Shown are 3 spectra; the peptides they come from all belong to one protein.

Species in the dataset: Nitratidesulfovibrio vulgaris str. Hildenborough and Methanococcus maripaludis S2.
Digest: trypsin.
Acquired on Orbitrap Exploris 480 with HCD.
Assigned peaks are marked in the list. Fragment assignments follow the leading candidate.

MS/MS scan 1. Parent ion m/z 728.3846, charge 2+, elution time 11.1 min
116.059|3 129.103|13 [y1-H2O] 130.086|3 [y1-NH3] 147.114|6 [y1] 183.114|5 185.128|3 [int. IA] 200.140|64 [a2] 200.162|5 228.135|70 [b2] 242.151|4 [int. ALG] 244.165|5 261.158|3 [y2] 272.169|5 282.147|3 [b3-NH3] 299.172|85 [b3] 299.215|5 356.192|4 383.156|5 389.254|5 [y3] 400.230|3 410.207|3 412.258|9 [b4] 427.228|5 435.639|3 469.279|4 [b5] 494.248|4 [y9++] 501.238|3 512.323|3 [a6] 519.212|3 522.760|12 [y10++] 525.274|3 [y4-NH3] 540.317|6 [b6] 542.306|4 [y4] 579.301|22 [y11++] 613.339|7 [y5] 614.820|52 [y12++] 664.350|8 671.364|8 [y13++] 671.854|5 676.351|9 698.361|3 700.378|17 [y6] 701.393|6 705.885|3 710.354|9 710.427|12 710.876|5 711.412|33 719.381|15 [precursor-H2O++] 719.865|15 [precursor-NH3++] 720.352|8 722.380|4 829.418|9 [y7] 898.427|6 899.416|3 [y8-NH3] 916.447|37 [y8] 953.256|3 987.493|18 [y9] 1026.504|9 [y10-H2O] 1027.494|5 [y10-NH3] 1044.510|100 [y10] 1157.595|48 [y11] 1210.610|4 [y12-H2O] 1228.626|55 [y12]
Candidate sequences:
1. NIALGASESAH(ox)KNK [0.90]

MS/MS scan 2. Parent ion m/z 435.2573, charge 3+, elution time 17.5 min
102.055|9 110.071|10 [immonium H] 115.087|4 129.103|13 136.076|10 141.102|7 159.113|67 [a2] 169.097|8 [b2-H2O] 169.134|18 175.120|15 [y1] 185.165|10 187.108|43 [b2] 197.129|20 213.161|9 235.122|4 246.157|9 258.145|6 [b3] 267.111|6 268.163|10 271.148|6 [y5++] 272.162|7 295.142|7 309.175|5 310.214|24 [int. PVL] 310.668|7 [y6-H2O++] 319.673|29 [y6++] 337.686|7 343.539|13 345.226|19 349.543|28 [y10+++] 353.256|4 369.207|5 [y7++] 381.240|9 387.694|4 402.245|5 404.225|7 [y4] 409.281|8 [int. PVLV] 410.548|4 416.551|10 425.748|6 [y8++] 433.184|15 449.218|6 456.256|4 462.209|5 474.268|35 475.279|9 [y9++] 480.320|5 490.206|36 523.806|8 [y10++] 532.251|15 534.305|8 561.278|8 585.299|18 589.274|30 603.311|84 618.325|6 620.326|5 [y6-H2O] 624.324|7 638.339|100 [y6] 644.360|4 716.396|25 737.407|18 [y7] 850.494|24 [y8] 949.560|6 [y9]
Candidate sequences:
1. SVAPVLVPHTAGR [0.99]

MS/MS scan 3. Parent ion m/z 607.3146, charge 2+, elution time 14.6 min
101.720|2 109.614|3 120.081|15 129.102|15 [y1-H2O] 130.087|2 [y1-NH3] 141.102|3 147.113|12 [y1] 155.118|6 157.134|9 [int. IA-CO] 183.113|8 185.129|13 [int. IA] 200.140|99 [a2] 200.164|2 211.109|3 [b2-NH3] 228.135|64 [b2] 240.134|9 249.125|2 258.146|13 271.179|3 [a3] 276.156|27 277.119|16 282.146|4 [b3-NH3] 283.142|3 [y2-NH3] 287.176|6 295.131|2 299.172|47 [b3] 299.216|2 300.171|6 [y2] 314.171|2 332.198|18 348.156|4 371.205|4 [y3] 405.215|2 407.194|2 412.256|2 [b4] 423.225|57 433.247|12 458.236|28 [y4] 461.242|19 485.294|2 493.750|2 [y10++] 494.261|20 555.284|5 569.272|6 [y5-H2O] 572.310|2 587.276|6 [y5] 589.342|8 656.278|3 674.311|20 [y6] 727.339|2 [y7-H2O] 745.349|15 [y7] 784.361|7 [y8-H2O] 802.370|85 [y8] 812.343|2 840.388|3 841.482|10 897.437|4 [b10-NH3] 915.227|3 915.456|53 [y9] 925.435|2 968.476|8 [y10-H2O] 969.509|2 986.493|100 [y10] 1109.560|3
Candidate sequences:
1. NIALGASESAH(ox)K [0.90]

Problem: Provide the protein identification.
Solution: Small ribosomal subunit protein uS7 (rps7, Q6LXI3, Methanococcus maripaludis).

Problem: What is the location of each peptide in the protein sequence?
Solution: SVAPVLVPHTAGR (26-38), NIALGASESAHK (136-147), NIALGASESAHKNK (136-149).

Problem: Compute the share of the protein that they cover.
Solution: 14%, that is 27 of 188 residues.